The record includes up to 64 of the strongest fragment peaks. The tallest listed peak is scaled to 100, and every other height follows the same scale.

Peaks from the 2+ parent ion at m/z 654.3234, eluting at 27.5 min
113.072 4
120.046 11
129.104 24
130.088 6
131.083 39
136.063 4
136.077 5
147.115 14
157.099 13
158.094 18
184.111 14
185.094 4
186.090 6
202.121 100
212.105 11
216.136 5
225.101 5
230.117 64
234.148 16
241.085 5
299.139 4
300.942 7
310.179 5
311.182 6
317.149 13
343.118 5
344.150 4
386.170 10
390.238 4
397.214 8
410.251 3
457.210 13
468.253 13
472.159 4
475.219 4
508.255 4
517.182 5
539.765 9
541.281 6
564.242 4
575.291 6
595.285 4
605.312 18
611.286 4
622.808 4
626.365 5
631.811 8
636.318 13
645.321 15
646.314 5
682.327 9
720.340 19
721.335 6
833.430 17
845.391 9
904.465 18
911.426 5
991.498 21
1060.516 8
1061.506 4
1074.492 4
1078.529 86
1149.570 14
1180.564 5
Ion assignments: y1 at 147.115; y2 at 234.148; y3 at 397.214; y4 at 468.253; y5 at 605.312; y6 at 720.340; y7 at 833.430; y8 at 904.465; y9 at 991.498; y10 at 1078.529; y10^2 at 539.765; y11 at 1149.570; y11^2 at 575.291; b2 at 230.117; b3 at 317.149; b5 at 475.219; b9 at 911.426; b10 at 1074.492; y1-H2O at 129.104; y1-NH3 at 130.088; y2-H2O at 216.136; y10-H2O at 1060.516; y10-NH3 at 1061.506; b2-H2O at 212.105; b3-H2O at 299.139; b4-H2O at 386.170; b5-H2O at 457.210; a1 at 131.083; a2 at 202.121; precursor-H2O^2 at 645.321; imm Y at 136.077
Proposed sequence: [+57.0215]-TASSAIDHAYSK, low

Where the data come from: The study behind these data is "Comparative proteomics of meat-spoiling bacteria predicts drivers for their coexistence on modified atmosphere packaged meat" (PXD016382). Sample conditions: material: bacterial cells; medium: meat simulation medium; time: exponential growth phase. Protease: trypsin. Run on Q Exactive HF-X, fragmented with HCD.